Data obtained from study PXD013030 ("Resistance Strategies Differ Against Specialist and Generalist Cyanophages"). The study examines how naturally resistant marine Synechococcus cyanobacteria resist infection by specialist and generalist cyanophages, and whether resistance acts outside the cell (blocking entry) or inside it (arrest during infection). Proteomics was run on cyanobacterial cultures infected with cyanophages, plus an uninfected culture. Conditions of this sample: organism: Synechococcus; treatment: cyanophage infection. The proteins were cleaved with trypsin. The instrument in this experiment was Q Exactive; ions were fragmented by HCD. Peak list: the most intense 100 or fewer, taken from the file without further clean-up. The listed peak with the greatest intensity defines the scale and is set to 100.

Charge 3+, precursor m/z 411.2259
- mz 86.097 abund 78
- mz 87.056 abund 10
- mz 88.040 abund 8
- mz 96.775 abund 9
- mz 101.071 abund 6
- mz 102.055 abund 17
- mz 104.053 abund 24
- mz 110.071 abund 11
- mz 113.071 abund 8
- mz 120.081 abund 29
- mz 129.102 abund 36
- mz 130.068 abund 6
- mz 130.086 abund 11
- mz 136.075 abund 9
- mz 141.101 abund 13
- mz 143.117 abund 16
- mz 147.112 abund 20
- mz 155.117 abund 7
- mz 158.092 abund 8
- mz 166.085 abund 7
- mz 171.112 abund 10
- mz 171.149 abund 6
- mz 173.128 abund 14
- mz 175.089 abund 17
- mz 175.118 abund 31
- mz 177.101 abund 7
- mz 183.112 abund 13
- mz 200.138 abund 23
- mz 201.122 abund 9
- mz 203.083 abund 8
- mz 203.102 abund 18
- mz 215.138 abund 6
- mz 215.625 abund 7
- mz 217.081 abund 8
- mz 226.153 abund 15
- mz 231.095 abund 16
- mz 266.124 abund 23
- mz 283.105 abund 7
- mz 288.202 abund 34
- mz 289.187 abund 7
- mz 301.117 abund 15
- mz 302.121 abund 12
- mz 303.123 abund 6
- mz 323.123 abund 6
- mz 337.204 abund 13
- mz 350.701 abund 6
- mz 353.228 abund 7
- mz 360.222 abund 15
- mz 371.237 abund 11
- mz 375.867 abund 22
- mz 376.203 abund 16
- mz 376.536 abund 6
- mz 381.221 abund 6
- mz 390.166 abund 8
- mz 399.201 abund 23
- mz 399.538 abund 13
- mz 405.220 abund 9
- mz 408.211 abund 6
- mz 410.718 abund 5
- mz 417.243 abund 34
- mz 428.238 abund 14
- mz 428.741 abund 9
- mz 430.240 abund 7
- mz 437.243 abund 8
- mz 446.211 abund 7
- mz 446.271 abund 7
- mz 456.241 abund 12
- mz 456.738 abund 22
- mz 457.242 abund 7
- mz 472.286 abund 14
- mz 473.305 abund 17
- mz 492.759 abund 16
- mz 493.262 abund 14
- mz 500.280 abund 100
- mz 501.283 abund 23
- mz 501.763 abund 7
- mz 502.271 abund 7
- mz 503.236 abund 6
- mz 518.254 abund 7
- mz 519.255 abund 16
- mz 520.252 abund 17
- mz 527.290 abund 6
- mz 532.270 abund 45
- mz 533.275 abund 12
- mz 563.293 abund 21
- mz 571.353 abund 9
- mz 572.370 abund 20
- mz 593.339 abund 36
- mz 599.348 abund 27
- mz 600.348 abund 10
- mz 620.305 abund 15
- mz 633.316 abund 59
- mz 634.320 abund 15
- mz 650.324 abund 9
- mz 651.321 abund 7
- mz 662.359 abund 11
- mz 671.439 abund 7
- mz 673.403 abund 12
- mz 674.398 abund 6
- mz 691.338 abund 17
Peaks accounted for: 175.118 is y1 +R, 288.202 is y2 +L, 417.243 is y3 +E, 532.270 is y4 +D, 633.316 is y5 +T, 371.237 is b3 +RIT, 500.280 is b4 +E, 599.348 is b5 +V, 350.701 is b6^2+ +T, 408.211 is b7^2+ +D, 158.092 is y1-NH3, 353.228 is b3-H2O, 472.286 is a4, 571.353 is a5, 405.220 is p-H2O^3+, 86.097 is immonium L/I, 88.040 is immonium D, 102.055 is immonium E, 501.283 is b4 M+1, 533.275 is y4 M+1, 600.348 is b5 M+1, 634.320 is y5 M+1
Top hit: RITEVTDELR
ID confidence: confident
Competing matches: none close
Modifications: none | Mass error: -0.8 ppm | Intensity explained: 37% | Peptide ends: one end was not made by the enzyme